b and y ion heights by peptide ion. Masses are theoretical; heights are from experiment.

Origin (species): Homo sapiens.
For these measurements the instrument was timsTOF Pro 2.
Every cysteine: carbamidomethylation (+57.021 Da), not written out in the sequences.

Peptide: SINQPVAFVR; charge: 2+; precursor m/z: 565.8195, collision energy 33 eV
201.123 137 b2
274.187 233 y2
315.166 304 b3
421.256 468 y3
443.225 301 b4
492.293 555 y4
591.361 721 y5
639.346 174 b6
688.414 999 y6
710.383 196 b7
816.473 330 y7
857.452 182 b8
930.516 240 y8

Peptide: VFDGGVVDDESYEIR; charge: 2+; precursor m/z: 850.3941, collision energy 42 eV
362.171 602 b3
476.214 459 b5
575.282 308 b6
580.309 410 y4
667.341 650 y5
674.351 390 b7
796.384 157 y6
904.405 445 b9
911.411 370 y7
1026.438 383 y8
1125.506 999 y9
1224.574 472 y10
1281.596 246 y11
1338.617 438 y12
1412.585 150 b13
1453.644 274 y13

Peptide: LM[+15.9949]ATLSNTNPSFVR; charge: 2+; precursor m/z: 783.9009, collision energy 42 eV
261.127 328 b2
332.164 531 b3
433.212 839 b4
508.288 552 y4
605.341 845 y5
633.328 140 b6
719.383 510 y6
747.371 782 b7
820.431 405 y7
934.474 587 y8
962.461 447 b9
1021.506 999 y9
1134.590 601 y10
1235.638 489 y11
1306.675 349 y12

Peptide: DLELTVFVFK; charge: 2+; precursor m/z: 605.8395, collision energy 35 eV
358.161 871 b3
471.245 615 b4
572.293 935 b5
740.434 999 y6
853.518 922 y7
982.561 563 y8

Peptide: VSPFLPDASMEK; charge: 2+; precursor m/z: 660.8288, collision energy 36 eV
494.228 304 y4
544.313 215 b5
565.265 381 y5
680.292 353 y6
777.345 999 y7
890.429 502 y8
1037.497 210 y9
1134.550 199 y10

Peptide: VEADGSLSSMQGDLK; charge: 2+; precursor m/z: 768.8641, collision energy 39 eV
415.182 367 b4
432.245 322 y4
559.236 531 b6
560.304 600 y5
672.320 474 b7
691.344 316 y6
759.352 291 b8
778.376 57 y7
865.408 999 y8
978.492 480 y9
1065.525 639 y10
1122.546 253 y11
1162.505 354 b12
1237.573 392 y12
1308.610 202 y13
1390.615 285 b14